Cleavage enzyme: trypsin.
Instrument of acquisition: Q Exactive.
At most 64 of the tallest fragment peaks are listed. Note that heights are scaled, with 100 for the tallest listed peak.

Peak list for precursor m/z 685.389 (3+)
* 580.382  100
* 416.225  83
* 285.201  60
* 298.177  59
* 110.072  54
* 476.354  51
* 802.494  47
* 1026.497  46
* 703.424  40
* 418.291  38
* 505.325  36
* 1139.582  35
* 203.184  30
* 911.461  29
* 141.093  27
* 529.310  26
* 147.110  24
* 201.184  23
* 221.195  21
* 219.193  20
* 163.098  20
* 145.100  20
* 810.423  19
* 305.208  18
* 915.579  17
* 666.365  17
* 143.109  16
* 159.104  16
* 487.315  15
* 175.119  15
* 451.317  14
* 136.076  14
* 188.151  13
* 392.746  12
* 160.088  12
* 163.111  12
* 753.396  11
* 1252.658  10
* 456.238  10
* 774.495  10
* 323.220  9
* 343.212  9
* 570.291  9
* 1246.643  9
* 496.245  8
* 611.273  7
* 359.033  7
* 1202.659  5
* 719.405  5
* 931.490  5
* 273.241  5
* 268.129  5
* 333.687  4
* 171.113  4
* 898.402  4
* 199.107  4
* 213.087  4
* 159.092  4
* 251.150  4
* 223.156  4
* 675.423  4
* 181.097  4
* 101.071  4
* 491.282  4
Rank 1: [iTRAQ8plex]-LSPTVILDTGSHLPSGR
Match probability: 99%
Calculated monoisotopic mass: 2053.1475 Da; Bonds covered: 14 of 16; Measured neutral mass: 2053.145 Da; Residues the ladder does not order: P3-T4, S15-G16
What each peak is: {"110.072": "imm H", "160.088": "y3++", "171.113": "int. PT-CO", "175.119": "y1", "181.097": "int. PT-H2O", "199.107": "int. PT", "223.156": "int. HL-CO", "251.150": "int. HL", "298.177": "int. PTV", "333.687": "y6++", "416.225": "y4", "418.291": "b1", "456.238": "y9++", "487.315": "b2-H2O", "505.325": "b2", "529.310": "y5", "570.291": "y11++", "666.365": "y6", "703.424": "b4", "753.396": "y7", "774.495": "a5", "802.494": "b5", "810.423": "y8", "911.461": "y9", "915.579": "b6", "1026.497": "y10", "1139.582": "y11", "1252.658": "y12"}